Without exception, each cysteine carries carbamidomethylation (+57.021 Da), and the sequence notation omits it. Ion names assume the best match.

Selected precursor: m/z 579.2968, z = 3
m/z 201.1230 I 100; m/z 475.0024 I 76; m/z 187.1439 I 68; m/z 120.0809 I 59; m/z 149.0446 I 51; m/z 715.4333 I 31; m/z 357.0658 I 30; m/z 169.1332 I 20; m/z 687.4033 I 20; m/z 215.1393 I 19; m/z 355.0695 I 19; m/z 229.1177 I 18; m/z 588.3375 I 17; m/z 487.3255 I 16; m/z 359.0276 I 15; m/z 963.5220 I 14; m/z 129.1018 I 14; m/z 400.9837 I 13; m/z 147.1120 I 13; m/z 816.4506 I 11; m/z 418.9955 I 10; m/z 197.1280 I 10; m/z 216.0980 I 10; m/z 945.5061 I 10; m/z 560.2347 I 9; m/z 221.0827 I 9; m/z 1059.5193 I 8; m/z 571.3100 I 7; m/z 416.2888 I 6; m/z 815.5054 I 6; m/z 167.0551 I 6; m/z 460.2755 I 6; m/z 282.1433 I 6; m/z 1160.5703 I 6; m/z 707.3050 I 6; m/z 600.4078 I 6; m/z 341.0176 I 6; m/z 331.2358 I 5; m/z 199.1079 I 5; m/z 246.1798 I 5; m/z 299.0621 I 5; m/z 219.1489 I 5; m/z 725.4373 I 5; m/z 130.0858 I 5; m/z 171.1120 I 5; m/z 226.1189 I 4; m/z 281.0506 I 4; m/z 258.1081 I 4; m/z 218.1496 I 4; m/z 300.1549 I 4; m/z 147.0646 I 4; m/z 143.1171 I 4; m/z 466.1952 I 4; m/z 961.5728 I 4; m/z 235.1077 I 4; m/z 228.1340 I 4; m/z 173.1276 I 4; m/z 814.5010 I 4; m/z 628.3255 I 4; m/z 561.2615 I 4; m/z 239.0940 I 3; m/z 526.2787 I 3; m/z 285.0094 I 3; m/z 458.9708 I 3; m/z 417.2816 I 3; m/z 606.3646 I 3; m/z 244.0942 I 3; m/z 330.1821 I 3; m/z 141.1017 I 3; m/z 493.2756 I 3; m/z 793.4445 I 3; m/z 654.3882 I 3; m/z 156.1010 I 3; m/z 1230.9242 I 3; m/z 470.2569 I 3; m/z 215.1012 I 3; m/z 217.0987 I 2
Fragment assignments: y1 (147.11), y2 (218.15), y3 (331.24), y4 (460.28), y5 (588.34), y6 (687.40), y7 (816.45), y8 (945.51), y9 (1059.52), y10 (1160.57), b2 (229.12), y1-H2O (129.10), y1-NH3 (130.09), y5-NH3 (571.31), y11-H2O 2+ (628.33), a2 (201.12), int(VQEL) (470.26), immonium F (120.08)
First choice: DIFSLTNEEVQELAK - almost certain, 99%
Modified residues: none | Elemental formula: C76H122N18O28 | Mass error: +0.6 ppm | Species: Escherichia coli | Observed mass: 1734.869 Da | Stretches of unproven order: D1-I2, F3-L5

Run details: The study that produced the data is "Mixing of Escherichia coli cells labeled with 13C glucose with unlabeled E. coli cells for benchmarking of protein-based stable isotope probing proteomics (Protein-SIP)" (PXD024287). Source organism: Escherichia coli. Experimental condition: strain: K-12; material: cell pellet; medium: M9 minimal medium with glucose. Protein digestion was performed with trypsin. These are HCD spectra acquired on Q Exactive Plus.